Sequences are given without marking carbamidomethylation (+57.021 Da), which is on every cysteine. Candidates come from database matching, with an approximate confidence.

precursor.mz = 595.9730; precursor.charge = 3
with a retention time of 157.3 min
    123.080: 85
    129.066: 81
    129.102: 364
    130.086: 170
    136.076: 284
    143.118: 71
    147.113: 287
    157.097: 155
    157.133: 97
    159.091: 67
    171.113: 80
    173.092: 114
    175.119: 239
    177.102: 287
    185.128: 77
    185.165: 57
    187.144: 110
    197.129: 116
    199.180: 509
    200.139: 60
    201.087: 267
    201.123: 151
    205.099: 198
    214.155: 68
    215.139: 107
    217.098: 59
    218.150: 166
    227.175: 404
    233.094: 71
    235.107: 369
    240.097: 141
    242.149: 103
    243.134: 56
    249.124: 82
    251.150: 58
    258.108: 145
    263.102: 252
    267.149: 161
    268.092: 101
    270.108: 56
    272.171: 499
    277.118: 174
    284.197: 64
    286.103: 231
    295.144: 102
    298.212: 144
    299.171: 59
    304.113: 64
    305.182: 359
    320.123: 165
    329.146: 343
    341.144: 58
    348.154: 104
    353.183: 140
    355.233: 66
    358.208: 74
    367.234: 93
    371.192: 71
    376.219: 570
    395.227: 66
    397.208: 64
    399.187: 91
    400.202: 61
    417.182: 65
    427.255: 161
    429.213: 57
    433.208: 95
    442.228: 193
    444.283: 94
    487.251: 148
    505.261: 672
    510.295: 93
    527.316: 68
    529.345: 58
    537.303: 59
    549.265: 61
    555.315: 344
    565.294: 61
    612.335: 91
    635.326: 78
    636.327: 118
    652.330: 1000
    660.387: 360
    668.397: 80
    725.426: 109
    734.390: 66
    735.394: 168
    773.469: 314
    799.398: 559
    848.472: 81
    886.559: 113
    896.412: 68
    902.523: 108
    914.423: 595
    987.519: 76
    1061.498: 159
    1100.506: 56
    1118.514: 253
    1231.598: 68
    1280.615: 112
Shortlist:
  LLAEQLGFDFFEASAK (confidence 99%)
Theoretical neutral mass: 1784.8985 Da | Share of listed intensity explained: 70% | Bond coverage: 14 of 15 | Protein: Ras-related protein Rab-3B (Rab3b, Q9CZT8) | Taxon: Mus musculus | Measured neutral mass: 1784.897 Da | Residues whose order the peaks leave open: none
Peak labels: 147.113 (y1), 218.150 (y2), 305.182 (y3), 376.219 (y4), 505.261 (y5), 652.330 (y6), 799.398 (y7), 400.202 (y7++), 914.423 (y8), 1061.498 (y9), 1118.514 (y10), 1231.598 (y11), 227.175 (b2), 298.212 (b3), 427.255 (b4), 555.315 (b5), 668.397 (b6), 725.426 (b7), 987.519 (b9), 129.102 (y1-H2O), 130.086 (y1-NH3), 200.139 (y2-H2O), 201.123 (y2-NH3), 358.208 (y4-H2O), 487.251 (y5-H2O), 896.412 (y8-H2O), 1100.506 (y10-H2O), 537.303 (b5-H2O), 199.180 (a2), 527.316 (a5), 143.118 (int(LG-CO)), 157.133 (int(LA-CO)), 171.113 (int(LG)), 173.092 (int(AE-CO)), 177.102 (int(GF-CO)), 185.128 (int(LA)), 201.087 (int(AE)), 205.099 (int(GF)), 214.155 (int(QL-CO)), 235.107 (int(FD-CO)), 240.097 (int(EQ-H2O)), 242.149 (int(QL)), 249.124 (int(FE-CO)), 258.108 (int(EQ)), 263.102 (int(FD)), 267.149 (int(FF-CO)), 277.118 (int(FE)), 295.144 (int(FF)), 299.171 (int(QLG)), 320.123 (int(GFD)), 329.146 (int(AEQ)), 348.154 (int(FEA)), 353.183 (int(EQL-H2O)), 371.192 (int(EQL)), 433.208 (int(LGFD)), 442.228 (int(LAEQ))

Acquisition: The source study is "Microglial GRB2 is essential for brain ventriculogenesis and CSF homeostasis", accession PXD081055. The specimen is from Mus musculus. Conditions of this sample: material: whole brain; genotype: wild type (Grb2 fl/fl control). The proteins underwent trypsin digestion. Fragmentation: HCD; instrument: Q Exactive Plus.